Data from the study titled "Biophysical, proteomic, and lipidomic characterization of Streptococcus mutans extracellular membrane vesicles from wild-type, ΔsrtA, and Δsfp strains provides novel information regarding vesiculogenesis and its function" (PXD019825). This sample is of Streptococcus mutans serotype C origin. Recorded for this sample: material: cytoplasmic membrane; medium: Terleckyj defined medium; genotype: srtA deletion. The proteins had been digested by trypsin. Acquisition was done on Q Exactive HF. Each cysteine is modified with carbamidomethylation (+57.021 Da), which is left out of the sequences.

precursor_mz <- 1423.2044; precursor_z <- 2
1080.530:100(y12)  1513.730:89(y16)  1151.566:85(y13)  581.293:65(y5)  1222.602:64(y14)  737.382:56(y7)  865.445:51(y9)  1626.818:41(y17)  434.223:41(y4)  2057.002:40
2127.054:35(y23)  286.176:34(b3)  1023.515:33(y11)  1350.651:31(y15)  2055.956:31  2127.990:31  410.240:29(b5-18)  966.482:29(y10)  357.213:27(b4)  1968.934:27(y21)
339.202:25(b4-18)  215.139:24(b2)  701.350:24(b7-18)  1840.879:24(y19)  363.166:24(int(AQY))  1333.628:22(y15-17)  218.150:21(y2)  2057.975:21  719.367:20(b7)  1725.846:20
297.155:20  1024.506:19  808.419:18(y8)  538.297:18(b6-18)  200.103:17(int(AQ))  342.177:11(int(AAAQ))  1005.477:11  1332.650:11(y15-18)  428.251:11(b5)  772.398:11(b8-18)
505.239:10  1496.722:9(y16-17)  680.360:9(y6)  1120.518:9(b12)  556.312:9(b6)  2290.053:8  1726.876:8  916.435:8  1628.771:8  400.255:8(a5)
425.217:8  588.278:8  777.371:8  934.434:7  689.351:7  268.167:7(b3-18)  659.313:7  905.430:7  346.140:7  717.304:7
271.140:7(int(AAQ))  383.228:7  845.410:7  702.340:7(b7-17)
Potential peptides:
1) TIAAAQYASGADVIYQAAGGTGAGVFSEAK (near certain, 99%)
Modifications: none; Chemical formula: C125H193N33O43; Monoisotopic mass: 2844.3930 Da; Mass error: +0.4 ppm; Share of listed intensity explained: 79%; Bonds covered: 24 of 29; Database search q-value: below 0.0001; Protein: BMP family protein (lpp, Q4U3W7); Residues: 211-240; Observed mass: 2844.394 Da